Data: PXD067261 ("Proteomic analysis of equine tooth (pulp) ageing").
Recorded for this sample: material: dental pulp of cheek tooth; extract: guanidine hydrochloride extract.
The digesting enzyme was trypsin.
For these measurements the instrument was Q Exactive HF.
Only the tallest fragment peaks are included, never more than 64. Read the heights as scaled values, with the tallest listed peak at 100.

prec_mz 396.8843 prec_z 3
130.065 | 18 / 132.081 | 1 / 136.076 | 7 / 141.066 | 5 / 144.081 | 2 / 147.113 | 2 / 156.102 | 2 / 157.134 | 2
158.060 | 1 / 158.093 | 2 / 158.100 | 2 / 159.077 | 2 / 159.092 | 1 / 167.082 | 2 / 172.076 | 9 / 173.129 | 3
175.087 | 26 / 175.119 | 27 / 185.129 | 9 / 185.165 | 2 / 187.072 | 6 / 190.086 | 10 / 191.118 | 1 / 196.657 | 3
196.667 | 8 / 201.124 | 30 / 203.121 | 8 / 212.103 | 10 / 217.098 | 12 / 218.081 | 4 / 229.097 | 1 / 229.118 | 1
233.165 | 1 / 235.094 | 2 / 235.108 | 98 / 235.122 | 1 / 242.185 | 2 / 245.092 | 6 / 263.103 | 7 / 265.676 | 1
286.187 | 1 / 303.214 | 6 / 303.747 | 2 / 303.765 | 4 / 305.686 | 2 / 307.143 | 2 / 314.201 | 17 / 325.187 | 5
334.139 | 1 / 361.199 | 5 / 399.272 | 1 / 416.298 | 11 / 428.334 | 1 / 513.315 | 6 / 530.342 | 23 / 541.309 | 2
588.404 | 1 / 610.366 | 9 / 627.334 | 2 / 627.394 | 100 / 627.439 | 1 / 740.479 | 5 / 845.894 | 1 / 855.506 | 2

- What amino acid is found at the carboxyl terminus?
  Arginine (R)

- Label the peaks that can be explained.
  175.119	y1
303.214	y2
416.298	y3
530.342	y4
265.676	y4(2+)
627.394	y5
314.201	y5(2+)
740.479	y6
855.506	y7
263.103	b2
334.139	b3
158.093	y1-17
286.187	y2-17
399.272	y3-17
513.315	y4-17
610.366	y5-17
305.686	y5-17(2+)
245.092	b2-18
235.108	a2
159.077	internal-AD-28
187.072	internal-AD
201.124	internal-DI-28
212.103	internal-PN
229.118	internal-DI
242.185	internal-LK
325.187	internal-IPN

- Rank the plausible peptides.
  #1 DFADIPNLKR	0.99

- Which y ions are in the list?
  y1, y2, y3, y4, y5, y6 and y7.

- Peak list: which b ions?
  b2 and b3.

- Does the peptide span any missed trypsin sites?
  Total missed: 1 (after K9).